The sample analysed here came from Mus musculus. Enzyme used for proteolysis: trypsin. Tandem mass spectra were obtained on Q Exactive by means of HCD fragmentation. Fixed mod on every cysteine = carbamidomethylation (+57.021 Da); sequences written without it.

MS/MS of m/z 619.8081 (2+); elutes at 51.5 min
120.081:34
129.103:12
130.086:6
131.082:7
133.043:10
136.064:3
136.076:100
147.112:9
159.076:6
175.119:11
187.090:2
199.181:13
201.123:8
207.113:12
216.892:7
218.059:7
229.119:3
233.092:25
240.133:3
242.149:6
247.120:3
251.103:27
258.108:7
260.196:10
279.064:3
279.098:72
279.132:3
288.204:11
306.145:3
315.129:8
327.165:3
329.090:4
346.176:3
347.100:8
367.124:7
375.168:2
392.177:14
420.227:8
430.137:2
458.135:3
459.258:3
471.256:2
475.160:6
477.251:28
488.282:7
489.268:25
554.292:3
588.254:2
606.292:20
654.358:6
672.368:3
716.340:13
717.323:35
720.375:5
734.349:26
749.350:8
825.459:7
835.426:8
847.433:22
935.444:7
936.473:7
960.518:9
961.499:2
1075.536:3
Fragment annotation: 147.112 = y(1)+ | 260.196 = y(2)+ | 420.227 = y(3)+ | 477.251 = y(4)+ | 606.292 = y(5)+ | 734.349 = y(6)+ | 847.433 = y(7)+ | 960.518 = y(8)+ | 1075.536 = y(9)+ | 279.098 = b(2)+ | 392.177 = b(3)+ | 129.103 = y(1)-H2O+ | 130.086 = y(1)-NH3+ | 716.340 = y(6)-H2O+ | 717.323 = y(6)-NH3+ | 251.103 = a(2)+ | 201.123 = internal-DL-CO | 218.059 = internal-GC | 229.119 = internal-DL | 242.149 = internal-IQ | 258.108 = internal-QE | 315.129 = internal-QEG | 329.090 = internal-EGC-H2O | 347.100 = internal-EGC | 475.160 = internal-QEGC | 133.043 = imm(C(cam)) | 136.076 = imm(Y)
Proposed sequence: YDLIQEGCIK (confident)
Molecular formula: C54H87N13O18S
Monoisotopic mass: 1237.6013 Da
Measured neutral mass: 1237.602 Da